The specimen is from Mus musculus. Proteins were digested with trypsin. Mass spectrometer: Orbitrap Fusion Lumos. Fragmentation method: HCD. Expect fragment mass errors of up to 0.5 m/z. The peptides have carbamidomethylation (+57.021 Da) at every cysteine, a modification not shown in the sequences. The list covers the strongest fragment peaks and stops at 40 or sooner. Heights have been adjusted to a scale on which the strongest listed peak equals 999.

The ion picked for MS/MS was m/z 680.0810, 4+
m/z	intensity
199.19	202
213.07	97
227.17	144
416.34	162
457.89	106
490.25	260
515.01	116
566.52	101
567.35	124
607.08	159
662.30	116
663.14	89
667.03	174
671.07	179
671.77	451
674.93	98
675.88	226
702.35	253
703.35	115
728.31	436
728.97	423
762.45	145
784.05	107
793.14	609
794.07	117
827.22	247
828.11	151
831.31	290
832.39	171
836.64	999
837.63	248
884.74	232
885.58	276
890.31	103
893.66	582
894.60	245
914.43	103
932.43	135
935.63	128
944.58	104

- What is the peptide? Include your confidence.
  LRGYPDETNSESRPPQQSCVLQR (very high)

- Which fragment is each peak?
  y6 = 762.45, y7 +Q = 890.31, y12++ = 728.31, y13++ +E = 793.14, y14++ +S = 836.64, y15++ +N = 893.66, b4 = 490.25, b6 +PD = 702.35, b7 +E = 831.31, b8 +T = 932.43, y13-H2O++ = 784.05, y3 or b7++ = 416.34, b10++ or b15+++ = 567.35, b16++ or b8-H2O = 914.43, b6 M+1 = 703.35, b7 M+1 = 832.39

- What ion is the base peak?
  m/z 836.64 = y14++; the last 14 residues (SESRPPQQSCVLQR), charge 2+.

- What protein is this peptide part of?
  Nuclear speckle splicing regulatory protein 1 (Nsrp1, Q5NCR9), residues 213 to 235.